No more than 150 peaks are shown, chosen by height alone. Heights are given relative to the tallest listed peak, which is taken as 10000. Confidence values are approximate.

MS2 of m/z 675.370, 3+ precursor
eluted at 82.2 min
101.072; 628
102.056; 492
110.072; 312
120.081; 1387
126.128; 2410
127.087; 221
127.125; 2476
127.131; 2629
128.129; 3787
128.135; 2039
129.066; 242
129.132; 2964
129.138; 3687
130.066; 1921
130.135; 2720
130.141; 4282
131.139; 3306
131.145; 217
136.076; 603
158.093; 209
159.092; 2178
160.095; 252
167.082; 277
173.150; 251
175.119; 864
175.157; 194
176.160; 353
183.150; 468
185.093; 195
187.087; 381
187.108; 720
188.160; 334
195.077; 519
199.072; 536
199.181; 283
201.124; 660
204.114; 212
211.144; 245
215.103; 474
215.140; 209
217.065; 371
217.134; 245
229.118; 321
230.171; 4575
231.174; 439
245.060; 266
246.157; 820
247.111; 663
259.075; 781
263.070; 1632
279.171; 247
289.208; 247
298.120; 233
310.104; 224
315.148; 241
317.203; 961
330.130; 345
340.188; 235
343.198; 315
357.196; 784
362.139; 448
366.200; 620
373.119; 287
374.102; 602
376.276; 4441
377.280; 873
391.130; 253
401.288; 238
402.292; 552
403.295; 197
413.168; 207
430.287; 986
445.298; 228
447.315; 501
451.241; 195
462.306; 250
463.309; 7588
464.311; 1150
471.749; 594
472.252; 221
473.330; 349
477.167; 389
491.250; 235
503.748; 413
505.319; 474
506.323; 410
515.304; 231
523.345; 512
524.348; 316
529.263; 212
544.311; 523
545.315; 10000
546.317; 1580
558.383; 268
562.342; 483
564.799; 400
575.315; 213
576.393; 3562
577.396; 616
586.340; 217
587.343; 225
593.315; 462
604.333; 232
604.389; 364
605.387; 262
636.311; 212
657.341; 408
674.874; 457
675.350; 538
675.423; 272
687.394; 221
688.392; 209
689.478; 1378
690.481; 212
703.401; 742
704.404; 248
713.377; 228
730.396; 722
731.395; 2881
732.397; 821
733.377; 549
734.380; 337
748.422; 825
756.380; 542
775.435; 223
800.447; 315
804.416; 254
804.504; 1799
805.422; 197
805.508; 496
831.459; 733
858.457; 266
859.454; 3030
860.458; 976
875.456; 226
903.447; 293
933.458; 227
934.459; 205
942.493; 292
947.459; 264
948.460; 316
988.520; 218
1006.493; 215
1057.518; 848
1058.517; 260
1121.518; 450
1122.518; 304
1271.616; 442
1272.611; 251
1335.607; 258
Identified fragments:
* 376.276 = y1
* 463.309 = y2
* 576.393 = y3
* 689.478 = y4
* 804.504 = y5
* 317.203 = b1
* 430.287 = b2
* 545.315 = b3
* 731.395 = b4
* 859.454 = b5
* 1006.493 = b6
* 1121.518 = b7
* 1335.607 = b9
* 445.298 = y2-H2O
* 558.383 = y3-H2O
* 713.377 = b4-H2O
* 942.493 = b6-CH4SO
* 1057.518 = b7-CH4SO
* 1271.616 = b9-CH4SO
* 289.208 = a1
* 402.292 = a2
* 703.401 = a4
* 831.459 = a5
* 187.108 = DV-CO internal
* 201.124 = LS internal
* 215.103 = DV internal
* 229.118 = LD internal
* 263.070 = M(ox)D internal
* 315.148 = WQ internal
* 330.130 = DVD internal
* 362.139 = M(ox)DV internal
* 391.130 = QM(ox)D internal
* 477.167 = M(ox)DVD internal
* 101.072 = imm(Q)
* 159.092 = imm(W)
* 230.171 = cleaved tag
* 126.128 = reporter
* 127.125 = reporter
* 127.131 = reporter
* 128.129 = reporter
* 128.135 = reporter
* 129.132 = reporter
* 129.138 = reporter
* 130.135 = reporter
* 130.141 = reporter
* 131.139 = reporter
* 131.145 = reporter
* 160.095 = imm(W) iso1
* 231.174 = cleaved tag iso1
* 377.280 = y1 iso1
* 403.295 = a2 iso1
* 464.311 = y2 iso1
* 546.317 = b3 iso1
* 577.396 = y3 iso1
* 690.481 = y4 iso1
* 704.404 = a4 iso1
* 732.397 = b4 iso1
* 805.508 = y5 iso1
* 860.458 = b5 iso1
* 1058.517 = b7-CH4SO iso1
* 1122.518 = b7 iso1
* 1272.611 = b9-CH4SO iso1
Peptide call: (tmt)-SLDWQM(ox)DVDLLSK(tmt) (confidence 99%)
Elemental formula: C84[13C]8H148N18[15N]2O28S; Bond coverage: 12 of 12; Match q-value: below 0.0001; Organism: Mus musculus; Measured neutral mass: 2023.088 Da; Residues the ladder does not order: none
Probably co-isolated: (tmt)-VGEATETALTTLVEK(tmt), charge 3, m/z 674.06; its peaks: y2 505.319, b3 515.304, b4 586.340, y3 604.389, b8 988.520

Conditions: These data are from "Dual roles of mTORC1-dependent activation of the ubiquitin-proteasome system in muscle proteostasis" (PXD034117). Organism(s): Mus musculus. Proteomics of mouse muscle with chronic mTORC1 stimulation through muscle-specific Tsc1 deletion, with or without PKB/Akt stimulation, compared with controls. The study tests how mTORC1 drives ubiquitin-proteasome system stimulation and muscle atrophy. Sample details: material: skeletal muscle. Digestion protease: trypsin. The mass spectrometer used for acquisition was Q Exactive HF.